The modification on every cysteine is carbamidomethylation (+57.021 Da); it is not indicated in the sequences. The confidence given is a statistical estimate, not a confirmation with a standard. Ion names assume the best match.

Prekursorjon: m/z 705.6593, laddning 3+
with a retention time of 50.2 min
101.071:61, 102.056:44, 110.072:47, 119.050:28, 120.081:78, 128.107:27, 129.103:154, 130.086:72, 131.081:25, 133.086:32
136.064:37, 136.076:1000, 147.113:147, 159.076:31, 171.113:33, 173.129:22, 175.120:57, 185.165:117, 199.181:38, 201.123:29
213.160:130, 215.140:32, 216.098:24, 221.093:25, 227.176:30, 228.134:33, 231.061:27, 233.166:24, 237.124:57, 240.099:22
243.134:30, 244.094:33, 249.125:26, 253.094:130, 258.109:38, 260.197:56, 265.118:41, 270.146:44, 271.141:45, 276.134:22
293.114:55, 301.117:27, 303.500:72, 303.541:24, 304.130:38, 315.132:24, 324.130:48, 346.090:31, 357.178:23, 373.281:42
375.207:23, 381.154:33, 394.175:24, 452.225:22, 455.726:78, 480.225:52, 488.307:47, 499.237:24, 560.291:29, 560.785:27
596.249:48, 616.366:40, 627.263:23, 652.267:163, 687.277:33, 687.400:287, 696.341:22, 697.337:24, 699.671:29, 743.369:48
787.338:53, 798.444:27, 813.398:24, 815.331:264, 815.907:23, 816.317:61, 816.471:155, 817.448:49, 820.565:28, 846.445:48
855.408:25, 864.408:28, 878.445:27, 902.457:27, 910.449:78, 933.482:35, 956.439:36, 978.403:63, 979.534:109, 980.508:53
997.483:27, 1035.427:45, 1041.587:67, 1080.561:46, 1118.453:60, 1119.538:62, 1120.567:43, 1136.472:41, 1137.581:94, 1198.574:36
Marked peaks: 147.113 y1, 260.197 y2, 373.281 y3, 488.307 y4, 616.366 y5, 687.400 y6, 1080.561 y9, 1137.581 y10, 253.094 b2, 324.130 b3, 381.154 b4, 480.225 b5, 652.267 b7, 815.331 b8, 978.403 b9, 1035.427 b10, 1136.472 b11, 129.103 y1-H2O, 130.086 y1-NH3, 798.444 y7-H2O, 1120.567 y10-NH3, 560.291 y10-H2O++, 560.785 y10-NH3++, 1118.453 b11-H2O, 452.225 a5, 787.338 a8, 131.081 int(GT-CO), 159.076 int(GT), 199.181 int(LL-CO), 216.098 int(QD-CO), 221.093 int(YG), 227.176 int(LL), 228.134 int(AGV), 237.124 int(TY-CO), 244.094 int(QD), 265.118 int(TY), 293.114 int(YE), 315.132 int(AQD), 357.178 int(QDL), 101.071 imm(Q), 102.056 imm(E), 110.072 imm(H), 136.076 imm(Y)
Plausible peptides:
  DHAGVGDYYGTYEAQDLLK	strong, 90%
Modified residues: none; Molecular formula: C94H135N23O33; Bonds covered: 15 of 18; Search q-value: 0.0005; Protein: Sulfate adenylyltransferase (sat, A0ABT6T9I5); Residues whose order the peaks leave open: D1-H2, G6-D7, Y12-E13

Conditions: Sample species: Cohnella sp. The sample: strain: 56 VKM B-36720; genome: JAZDQE000000000; material: culture supernatant (secretome); extract: in-gel tryptic digest. Proteins were subjected to digestion with trypsin. The measurements used Q Exactive HF as the mass spectrometer and HCD for fragmentation.